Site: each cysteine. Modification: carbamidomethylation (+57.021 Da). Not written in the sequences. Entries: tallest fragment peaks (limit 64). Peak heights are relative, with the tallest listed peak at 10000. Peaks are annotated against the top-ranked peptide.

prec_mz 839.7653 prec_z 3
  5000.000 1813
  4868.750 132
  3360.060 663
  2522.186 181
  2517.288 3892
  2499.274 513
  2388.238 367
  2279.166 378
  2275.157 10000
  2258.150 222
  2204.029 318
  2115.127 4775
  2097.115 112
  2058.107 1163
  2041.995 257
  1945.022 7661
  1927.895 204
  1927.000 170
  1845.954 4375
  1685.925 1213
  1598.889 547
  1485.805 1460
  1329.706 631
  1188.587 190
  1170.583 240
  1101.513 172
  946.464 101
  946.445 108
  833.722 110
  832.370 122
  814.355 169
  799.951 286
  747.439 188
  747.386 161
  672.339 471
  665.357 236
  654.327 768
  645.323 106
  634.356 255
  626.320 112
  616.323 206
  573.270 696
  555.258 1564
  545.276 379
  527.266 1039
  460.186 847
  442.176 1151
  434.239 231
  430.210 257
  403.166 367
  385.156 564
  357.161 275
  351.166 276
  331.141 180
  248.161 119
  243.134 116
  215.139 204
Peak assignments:
| m/z | ion |
|---|---|
| 248.16 | y2 |
| 434.24 | y3 |
| 634.36 | y5 |
| 747.44 | y6 |
| 1329.71 | y11 |
| 665.36 | y11^2 |
| 1485.81 | y12 |
| 1598.89 | y13 |
| 799.95 | y13^2 |
| 1685.93 | y14 |
| 1845.95 | y15 |
| 1945.02 | y16 |
| 2058.11 | y17 |
| 2115.13 | y18 |
| 2275.16 | y19 |
| 2388.24 | y20 |
| 243.13 | b2 |
| 403.17 | b3 |
| 460.19 | b4 |
| 573.27 | b5 |
| 672.34 | b6 |
| 832.37 | b7 |
| 1188.59 | b10 |
| 1927.00 | y16-H2O |
| 2097.12 | y18-H2O |
| 2258.15 | y19-NH3 |
| 385.16 | b3-H2O |
| 442.18 | b4-H2O |
| 555.26 | b5-H2O |
| 654.33 | b6-H2O |
| 814.36 | b7-H2O |
| 1170.58 | b10-H2O |
| 215.14 | a2 |
| 545.28 | a5 |
| 2517.29 | parent |
| 331.14 | int. ICG |
| 430.21 | int. CGIV |
Candidate sequences:
* EICGIVCSIRPQEDLISIWTK, near certain
Modifications: only the fixed ones | Molecular formula: C110H181N29O34S2 | Matched intensity: 87% | Bonds covered: 14 of 20 | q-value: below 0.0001 | Observed mass: 2516.274 Da | Order not shown by the fragments: P11-L15, S17-I18, T20-K21

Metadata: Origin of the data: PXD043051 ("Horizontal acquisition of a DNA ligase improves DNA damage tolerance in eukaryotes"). Sample source (organism): Adineta vaga. Experimental condition: material: whole animal soluble protein extract. Enzyme used for proteolysis: trypsin. MS used: timsTOF Pro.